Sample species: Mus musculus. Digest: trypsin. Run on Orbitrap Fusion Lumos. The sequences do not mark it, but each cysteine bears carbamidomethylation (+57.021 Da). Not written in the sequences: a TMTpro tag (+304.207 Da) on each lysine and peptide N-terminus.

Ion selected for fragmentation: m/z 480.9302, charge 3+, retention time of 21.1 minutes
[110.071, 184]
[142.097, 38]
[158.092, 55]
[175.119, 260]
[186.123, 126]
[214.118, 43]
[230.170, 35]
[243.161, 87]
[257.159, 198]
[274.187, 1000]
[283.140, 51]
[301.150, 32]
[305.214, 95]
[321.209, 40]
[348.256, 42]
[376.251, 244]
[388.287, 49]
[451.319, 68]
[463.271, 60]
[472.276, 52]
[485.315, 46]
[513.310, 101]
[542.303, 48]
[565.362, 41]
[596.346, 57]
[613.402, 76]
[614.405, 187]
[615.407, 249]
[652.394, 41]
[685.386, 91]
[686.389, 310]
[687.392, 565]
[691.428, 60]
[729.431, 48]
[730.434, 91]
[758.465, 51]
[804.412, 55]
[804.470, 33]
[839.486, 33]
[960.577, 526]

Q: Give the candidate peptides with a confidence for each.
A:
* AHM[Oxidation]ESNK | confident, 98%

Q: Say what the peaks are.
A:
* 376.251 = b1
* 257.159 = b2 2+
* 110.071 = Imm-H
* 513.310 = b2
* 305.214 = tag ion
* 451.319 = y1
* 596.346 = b3-CH4SO
* 485.315 = a2
* 348.256 = a1
* 652.394 = y3
* 565.362 = y2